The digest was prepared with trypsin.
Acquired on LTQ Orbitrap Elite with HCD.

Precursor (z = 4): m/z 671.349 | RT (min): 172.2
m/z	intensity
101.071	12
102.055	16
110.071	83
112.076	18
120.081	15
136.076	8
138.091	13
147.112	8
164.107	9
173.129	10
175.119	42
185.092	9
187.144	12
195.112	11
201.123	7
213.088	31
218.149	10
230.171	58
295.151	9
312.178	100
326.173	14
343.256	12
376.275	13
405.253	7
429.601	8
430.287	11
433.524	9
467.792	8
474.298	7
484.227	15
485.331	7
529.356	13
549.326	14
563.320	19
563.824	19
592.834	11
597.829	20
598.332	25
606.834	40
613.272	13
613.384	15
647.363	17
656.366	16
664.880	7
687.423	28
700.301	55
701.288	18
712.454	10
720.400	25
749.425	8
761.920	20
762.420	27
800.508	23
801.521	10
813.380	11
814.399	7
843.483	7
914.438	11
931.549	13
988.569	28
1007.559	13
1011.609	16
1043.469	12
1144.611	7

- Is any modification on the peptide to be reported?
  Yes, namely a TMT 6/10/11-plex tag on the N-terminus.

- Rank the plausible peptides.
  #1 (+229.16)-LSVTGIMGHSVQTVETISEGDHR, probability 0.99

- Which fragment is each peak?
  175.119: y1 +R
312.178: y2 +H
484.227: y4 +GD
613.272: y5 +E
700.301: y6 +S
813.380: y7 +I
914.438: y8 +T
1043.469: y9 +E
343.256: b1 +(+229.16)-L
430.287: b2 +S
529.356: b3 +V
687.423: b5 +TG
800.508: b6 +I
931.549: b7 +M
988.569: b8 +G
563.320: b9²⁺ +H
606.834: b10²⁺ +S
656.366: b11²⁺ +V
720.400: b12²⁺ +Q
295.151: y2-NH3
597.829: b10-H2O²⁺
647.363: b11-H2O²⁺
761.920: b13-H2O²⁺
173.129: int VT-CO
201.123: int VT
101.071: Q immonium
102.055: E immonium
110.071: H immonium
230.171: tag ion
563.824: b9²⁺ M+1
598.332: b10-H2O²⁺ M+1
762.420: b13-H2O²⁺ M+1

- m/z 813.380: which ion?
  The peak at m/z 813.380 is assigned to y7, which represents the last 7 residues (ISEGDHR), charge 1+.

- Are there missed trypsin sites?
  Missed sites: 0.

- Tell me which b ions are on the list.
  b1, b2, b3, b5, b6, b7, b8, b9, b10, b11 and b12.